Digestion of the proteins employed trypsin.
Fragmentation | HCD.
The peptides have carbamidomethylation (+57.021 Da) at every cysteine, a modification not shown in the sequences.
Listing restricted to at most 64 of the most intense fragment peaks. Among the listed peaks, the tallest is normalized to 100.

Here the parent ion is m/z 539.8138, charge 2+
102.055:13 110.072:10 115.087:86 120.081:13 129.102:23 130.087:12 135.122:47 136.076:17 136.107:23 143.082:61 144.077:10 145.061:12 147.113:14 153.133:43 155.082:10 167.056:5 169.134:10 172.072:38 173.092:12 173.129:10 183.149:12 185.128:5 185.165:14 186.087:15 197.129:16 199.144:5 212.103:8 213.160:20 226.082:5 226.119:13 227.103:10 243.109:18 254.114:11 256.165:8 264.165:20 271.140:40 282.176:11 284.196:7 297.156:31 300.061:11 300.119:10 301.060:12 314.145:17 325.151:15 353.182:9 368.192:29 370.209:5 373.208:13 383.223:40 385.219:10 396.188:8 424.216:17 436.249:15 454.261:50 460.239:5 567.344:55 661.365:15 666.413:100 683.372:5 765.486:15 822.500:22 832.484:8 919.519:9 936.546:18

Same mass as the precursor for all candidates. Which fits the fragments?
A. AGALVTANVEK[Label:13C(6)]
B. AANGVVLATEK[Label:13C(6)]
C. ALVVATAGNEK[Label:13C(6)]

Selected: B, AANGVVLATEK[Label:13C(6)]. Count the b and y ions that match: 2 for A, 11 for B and 4 for C.

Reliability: near certain
Peak labels: {"imm(E)": 102.055, "a2": 115.087, "y1-H2O": 135.122, "y1-NH3": 136.107, "b2": 143.082, "internal NG-CO": 144.077, "y1": 153.133, "internal AT-H2O": 155.082, "internal NG": 172.072, "internal AT": 173.092, "internal LA": 185.128, "internal VL-CO": 185.165, "internal AN": 186.087, "internal VV": 199.144, "internal VL": 213.160, "internal ANG": 243.109, "internal GVV": 256.165, "y2-H2O": 264.165, "internal NGV": 271.140, "y2": 282.176, "internal VLA": 284.196, "b4": 314.145, "internal NGVV": 370.209, "y3": 383.223, "b5-NH3": 396.188, "y4-H2O": 436.249, "y4": 454.261, "y5": 567.344, "y6": 666.413, "y7": 765.486, "y8": 822.500, "y9-NH3": 919.519, "y9": 936.546}